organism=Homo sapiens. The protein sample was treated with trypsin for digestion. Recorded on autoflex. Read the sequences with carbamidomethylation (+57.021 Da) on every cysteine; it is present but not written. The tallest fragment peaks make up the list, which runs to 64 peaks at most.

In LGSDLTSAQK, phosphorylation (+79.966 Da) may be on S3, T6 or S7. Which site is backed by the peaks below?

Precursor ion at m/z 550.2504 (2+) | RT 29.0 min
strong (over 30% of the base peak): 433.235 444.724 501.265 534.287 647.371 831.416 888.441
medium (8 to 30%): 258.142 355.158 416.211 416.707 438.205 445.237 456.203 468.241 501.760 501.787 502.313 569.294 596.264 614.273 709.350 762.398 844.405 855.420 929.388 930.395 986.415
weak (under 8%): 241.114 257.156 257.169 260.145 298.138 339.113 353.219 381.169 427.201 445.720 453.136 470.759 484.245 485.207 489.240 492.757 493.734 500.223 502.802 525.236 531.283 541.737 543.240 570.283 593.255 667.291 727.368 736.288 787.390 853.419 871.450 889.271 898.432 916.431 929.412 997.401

It is on S3, making the peptide LGS[+79.9663]DLTSAQK. Looking at y5 at 534.287, y6 at 647.371 and y7 at 762.398, the match is with S3, not with T6. Checked against y4 at 433.235, y5 at 534.287 and y6 at 647.371: S3 fits, no fit for S7.

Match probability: 0.99
Identified fragments:
433.235 → y4
534.287 → y5
647.371 → y6
762.398 → y7
929.388 → y8
986.415 → y9
453.136 → b4
258.142 → y2-NH3
416.211 → y4-NH3
831.416 → y8-H3PO4
888.441 → y9-H3PO4
444.724 → y9-H3PO4^2
355.158 → b4-H3PO4
468.241 → b5-H3PO4
569.294 → b6-H3PO4
736.288 → b7-H2O
727.368 → b8-H3PO4
855.420 → b9-H3PO4
501.265 → precursor-H3PO4^2
541.737 → precursor-NH3^2